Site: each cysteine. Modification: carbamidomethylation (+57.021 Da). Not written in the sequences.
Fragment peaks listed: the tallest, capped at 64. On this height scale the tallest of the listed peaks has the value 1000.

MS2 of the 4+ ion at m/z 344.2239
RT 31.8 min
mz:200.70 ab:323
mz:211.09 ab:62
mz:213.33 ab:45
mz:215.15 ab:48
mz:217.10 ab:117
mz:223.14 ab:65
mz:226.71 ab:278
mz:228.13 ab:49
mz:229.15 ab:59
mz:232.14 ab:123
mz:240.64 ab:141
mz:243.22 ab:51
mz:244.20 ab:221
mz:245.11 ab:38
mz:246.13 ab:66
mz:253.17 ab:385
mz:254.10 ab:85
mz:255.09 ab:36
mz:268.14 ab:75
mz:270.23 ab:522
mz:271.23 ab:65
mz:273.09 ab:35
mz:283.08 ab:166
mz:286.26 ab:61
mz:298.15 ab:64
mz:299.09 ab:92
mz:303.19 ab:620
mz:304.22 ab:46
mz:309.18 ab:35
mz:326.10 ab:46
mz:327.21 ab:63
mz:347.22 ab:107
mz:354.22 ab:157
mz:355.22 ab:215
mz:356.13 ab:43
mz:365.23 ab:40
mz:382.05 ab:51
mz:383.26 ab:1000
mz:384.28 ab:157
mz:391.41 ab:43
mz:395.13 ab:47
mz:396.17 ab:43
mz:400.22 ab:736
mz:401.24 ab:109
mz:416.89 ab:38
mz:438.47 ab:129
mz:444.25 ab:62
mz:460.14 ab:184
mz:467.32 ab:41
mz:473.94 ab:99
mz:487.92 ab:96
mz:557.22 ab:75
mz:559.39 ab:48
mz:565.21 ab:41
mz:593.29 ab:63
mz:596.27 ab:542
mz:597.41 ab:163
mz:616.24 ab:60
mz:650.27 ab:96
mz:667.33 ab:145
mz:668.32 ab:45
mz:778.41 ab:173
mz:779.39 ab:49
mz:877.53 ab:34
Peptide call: LRIPIGKPVPGAR 0.50 / LRLPIGKPVPGAR 0.50
The sequence fits with Ile and with Leu.
Identified fragments for the leading candidate:
200.70 → y4^2
228.13 → y2-H2O
229.15 → y2-NH3
240.64 → b4^2
246.13 → y2
253.17 → b2-NH3
270.23 → b2
299.09 → y9^3 or y6^2
303.19 → y3
355.22 → a3
365.23 → b3-H2O
383.26 → b3
384.28 → b3 isotope
391.41 → y8^2
400.22 → y4
401.24 → y4 isotope
438.47 → b8^2
487.92 → b9^2
596.27 → y6
597.41 → y6 isotope
778.41 → b7
779.39 → b7 isotope
877.53 → y9-NH3

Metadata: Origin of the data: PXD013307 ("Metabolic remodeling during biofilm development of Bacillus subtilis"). In terms of species, the sample is from Bacillus subtilis subsp. subtilis NCIB 3610 = ATCC 6051 = DSM 10. Sample conditions: strain: NCIB 3610; material: pellicle biofilm cells; time: 32 h. Digestion of the proteins employed trypsin. Fragmentation = HCD. Low-resolution MS/MS; allow 0.5 m/z on fragment masses.